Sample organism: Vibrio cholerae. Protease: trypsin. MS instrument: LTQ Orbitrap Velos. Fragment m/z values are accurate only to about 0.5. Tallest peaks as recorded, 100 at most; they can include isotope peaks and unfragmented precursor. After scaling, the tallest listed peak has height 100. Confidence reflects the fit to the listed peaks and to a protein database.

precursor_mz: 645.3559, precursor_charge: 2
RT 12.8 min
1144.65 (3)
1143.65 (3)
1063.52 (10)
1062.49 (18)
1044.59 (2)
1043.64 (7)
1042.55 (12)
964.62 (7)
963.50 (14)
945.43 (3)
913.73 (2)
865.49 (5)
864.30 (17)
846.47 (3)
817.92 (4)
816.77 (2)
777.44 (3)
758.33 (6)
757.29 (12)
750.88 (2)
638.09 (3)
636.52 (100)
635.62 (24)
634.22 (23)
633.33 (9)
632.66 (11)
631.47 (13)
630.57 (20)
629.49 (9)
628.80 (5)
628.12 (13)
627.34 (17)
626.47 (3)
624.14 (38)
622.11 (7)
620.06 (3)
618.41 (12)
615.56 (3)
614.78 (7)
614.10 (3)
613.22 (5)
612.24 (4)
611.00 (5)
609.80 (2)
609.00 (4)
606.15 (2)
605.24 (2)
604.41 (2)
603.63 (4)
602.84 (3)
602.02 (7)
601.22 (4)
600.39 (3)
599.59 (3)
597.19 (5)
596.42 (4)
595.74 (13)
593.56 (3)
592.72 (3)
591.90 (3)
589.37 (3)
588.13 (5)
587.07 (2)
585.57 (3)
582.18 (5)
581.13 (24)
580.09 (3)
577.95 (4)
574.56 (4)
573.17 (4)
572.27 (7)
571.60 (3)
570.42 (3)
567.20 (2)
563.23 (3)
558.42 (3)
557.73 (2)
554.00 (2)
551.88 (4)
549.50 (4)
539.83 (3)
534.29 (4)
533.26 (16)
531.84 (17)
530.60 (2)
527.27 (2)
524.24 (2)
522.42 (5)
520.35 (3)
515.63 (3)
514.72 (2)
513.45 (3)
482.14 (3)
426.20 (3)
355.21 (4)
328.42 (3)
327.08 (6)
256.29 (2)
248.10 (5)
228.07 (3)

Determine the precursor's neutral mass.
A neutral mass of 1288.697 Da follows from (m/z − 1.00728) × 2.

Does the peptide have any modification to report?
Negative.

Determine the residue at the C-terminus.
It is lysine (K).

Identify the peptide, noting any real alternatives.
VKVVSEDRETK
Assignment confidence: confident
Runners-up: nothing close

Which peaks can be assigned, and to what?
248.10 → y2
533.26 → y4
864.30 → y7
963.50 → y8
1062.49 → y9
531.84 → y9++
595.74 → y10++
228.07 → b2
426.20 → b4
757.29 → b7
1042.55 → b9
1143.65 → b10
945.43 → y8-H2O
636.52 → p-H2O++
534.29 → y4 M+1
758.33 → b7 M+1
865.49 → y7 M+1
964.62 → y8 M+1
1043.64 → b9 M+1
1063.52 → y9 M+1
1144.65 → b10 M+1

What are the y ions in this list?
y2, y4, y7, y8, y9 and y10.